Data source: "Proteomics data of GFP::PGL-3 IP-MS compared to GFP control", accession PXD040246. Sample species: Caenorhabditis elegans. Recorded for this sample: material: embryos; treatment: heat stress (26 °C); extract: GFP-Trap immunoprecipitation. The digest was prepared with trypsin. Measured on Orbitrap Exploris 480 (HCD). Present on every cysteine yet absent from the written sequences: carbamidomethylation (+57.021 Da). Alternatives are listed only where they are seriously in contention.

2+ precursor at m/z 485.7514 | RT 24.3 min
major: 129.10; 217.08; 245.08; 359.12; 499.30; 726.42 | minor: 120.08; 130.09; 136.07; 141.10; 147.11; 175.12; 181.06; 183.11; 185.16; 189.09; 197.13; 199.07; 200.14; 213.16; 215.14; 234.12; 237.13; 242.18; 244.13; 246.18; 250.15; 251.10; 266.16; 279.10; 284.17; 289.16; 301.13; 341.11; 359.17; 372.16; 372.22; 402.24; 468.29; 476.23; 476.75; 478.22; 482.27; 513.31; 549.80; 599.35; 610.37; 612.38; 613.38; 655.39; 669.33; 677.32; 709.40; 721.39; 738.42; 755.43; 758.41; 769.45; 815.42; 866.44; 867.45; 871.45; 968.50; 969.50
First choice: DENLPLNR, probability 99%
PTMs: none; Elemental formula: C40H67N13O15; Precursor mass error: +0.3 ppm; Matched intensity: 41%; Bonds covered: 6 of 7; Source protein: FANCD2 (fcd-2, Q9U2H4); Residues: 784-791; Neutral mass: 969.488 Da
Ion assignments: {"y4": 499.30, "b2": 245.08, "a2": 217.08, "y6": 726.42, "b3": 359.12, "y1": 175.12, "y5": 612.38, "y6-17": 709.40, "y3": 402.24, "y4-17": 482.27, "y4^2": 250.15, "y2": 289.16, "b3-18": 341.11, "prec-18^2": 476.75}